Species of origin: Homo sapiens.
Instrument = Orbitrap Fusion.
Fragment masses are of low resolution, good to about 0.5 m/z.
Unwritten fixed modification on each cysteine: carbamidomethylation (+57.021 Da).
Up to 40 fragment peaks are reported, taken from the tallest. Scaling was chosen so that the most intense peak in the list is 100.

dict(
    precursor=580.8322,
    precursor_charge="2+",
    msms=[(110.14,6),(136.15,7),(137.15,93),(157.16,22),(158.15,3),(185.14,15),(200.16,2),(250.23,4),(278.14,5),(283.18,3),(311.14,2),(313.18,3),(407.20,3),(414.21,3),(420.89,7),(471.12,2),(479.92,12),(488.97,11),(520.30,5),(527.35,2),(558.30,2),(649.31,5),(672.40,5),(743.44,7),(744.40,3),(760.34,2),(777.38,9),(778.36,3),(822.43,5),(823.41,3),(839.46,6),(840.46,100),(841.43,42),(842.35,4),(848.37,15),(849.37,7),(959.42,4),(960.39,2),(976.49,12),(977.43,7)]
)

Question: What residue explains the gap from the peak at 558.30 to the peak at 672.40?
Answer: The residue matching the gap of 114.10 is asparagine (N), residue mass 114.04.

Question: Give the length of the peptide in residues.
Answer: Number of residues: 10.

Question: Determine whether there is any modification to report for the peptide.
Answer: Yes, list a heavy SILAC label on K3 and a heavy SILAC label on R10.

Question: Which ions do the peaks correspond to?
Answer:
558.30  y4
672.40  y5 +N
743.44  y6 +A
840.46  y7 +P
420.89  y7^2
822.43  y7-H2O
157.16  a2
185.14  y1 or b2
479.92  y8-H2O^2 or b9-H2O^2
488.97  y8^2 or b9^2
976.49  y8 or b9
744.40  y6+i
841.43  y7+i

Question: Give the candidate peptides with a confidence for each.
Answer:
1) ALK(+8.01)PANMLER(+10.01): 0.99

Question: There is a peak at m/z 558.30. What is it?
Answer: The ion at m/z 558.30 is y4, corresponding to the last 4 residues (MLER), charge 1+.